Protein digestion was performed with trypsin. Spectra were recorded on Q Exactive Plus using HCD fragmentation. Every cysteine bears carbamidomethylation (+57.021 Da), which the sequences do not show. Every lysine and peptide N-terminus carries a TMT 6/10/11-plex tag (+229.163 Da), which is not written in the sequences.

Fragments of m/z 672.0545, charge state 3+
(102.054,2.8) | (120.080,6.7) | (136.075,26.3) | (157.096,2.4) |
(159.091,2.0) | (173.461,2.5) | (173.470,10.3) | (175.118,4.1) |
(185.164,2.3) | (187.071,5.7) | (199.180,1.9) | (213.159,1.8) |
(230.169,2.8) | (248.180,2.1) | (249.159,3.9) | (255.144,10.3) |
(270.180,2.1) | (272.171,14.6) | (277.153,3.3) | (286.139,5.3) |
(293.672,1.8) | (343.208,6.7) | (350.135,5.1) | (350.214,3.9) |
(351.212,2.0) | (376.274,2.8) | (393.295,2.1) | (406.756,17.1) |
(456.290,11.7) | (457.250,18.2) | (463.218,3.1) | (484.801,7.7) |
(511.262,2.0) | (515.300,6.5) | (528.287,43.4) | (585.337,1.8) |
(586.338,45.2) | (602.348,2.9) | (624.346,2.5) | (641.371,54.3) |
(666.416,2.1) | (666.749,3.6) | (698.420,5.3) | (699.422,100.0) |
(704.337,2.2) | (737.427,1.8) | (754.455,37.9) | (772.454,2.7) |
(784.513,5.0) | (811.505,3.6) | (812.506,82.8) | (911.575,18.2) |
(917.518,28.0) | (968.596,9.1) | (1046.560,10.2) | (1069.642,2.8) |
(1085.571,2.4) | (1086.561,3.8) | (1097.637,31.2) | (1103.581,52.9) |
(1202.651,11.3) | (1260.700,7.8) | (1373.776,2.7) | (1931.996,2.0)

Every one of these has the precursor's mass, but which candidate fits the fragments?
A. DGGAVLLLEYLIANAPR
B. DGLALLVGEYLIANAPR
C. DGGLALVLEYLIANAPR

B
b and y ions that find a matching peak: 13 for A, 20 for B and 13 for C.

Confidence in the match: near certain, 99%
Peak annotations: 102.054 [imm E], 136.075 [imm Y], 157.096 [internal VG], 175.118 [y1], 185.164 [internal LV-CO], 187.071 [internal GE], 213.159 [internal LV], 230.169 [intact tag], 249.159 [internal YL-CO], 255.144 [y2-NH3], 270.180 [internal LVG], 272.171 [y2], 277.153 [internal YL], 286.139 [internal VGE], 343.208 [y3], 350.135 [internal GEY], 457.250 [y4], 463.218 [internal GEYL], 511.262 [y5-NH3], 515.300 [b3], 528.287 [y5], 586.338 [b4], 624.346 [y6-NH3], 641.371 [y6], 699.422 [b5], 737.427 [y7-NH3], 754.455 [y7], 784.513 [a6], 812.506 [b6], 911.575 [b7], 917.518 [y8], 968.596 [b8], 1046.560 [y9], 1069.642 [a9], 1085.571 [y10-H2O], 1086.561 [y10-NH3], 1097.637 [b9], 1103.581 [y10], 1202.651 [y11], 1260.700 [b10], 1373.776 [b11]